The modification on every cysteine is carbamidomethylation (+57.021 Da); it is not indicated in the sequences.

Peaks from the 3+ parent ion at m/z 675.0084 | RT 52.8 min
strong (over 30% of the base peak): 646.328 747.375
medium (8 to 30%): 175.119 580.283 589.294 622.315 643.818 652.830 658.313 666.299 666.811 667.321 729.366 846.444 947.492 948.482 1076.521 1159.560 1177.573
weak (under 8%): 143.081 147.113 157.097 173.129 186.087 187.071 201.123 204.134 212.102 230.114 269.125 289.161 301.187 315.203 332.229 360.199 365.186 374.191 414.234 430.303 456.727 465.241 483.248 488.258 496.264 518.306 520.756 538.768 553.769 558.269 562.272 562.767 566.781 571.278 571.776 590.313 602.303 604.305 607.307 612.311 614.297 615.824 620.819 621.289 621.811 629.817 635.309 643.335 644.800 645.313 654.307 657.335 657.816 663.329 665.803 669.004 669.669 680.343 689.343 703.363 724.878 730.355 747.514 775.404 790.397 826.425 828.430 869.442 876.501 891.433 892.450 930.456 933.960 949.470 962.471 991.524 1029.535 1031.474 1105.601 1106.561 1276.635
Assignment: KVGESTTSTGQTVTGTQANR
Certainty: high
Chemical formula: C80H139N27O34 | Calculated monoisotopic mass: 2021.9978 Da | Precursor error: +2.8 ppm | Bond coverage: 12 of 19 | Peptide ends: one end was not made by the enzyme | Order not shown by the fragments: K1-E4, S5-T7, G10-Q11, G15-T16
Identified fragments:
mz,ion
175.119,y1
289.161,y2
360.199,y3
488.258,y4
646.328,y6
747.375,y7
374.191,y7²⁺
846.444,y8
947.492,y9
566.781,y11²⁺
414.234,b4
703.363,b7
790.397,b8
891.433,b9
1076.521,b11
538.768,b11²⁺
1177.573,b12
1276.635,b13
689.343,b14²⁺
729.366,y7-H2O
730.355,y7-NH3
365.186,y7-H2O²⁺
828.430,y8-H2O
465.241,y9-H2O²⁺
558.269,y11-NH3²⁺
930.456,b10-H2O
1159.560,b12-H2O
580.283,b12-H2O²⁺
629.817,b13-H2O²⁺
680.343,b14-H2O²⁺
669.004,precursor-H2O³⁺
157.097,internal-VG
173.129,internal-TV-CO
186.087,internal-GQ
187.071,internal-GE
201.123,internal-TV
212.102,internal-QT-H2O
230.114,internal-QT

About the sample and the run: Sample conditions: organism: Synechococcus; treatment: cyanophage infection. Proteins were cut into peptides with trypsin. The mass spectrometer used was Q Exactive, with HCD as the fragmentation method.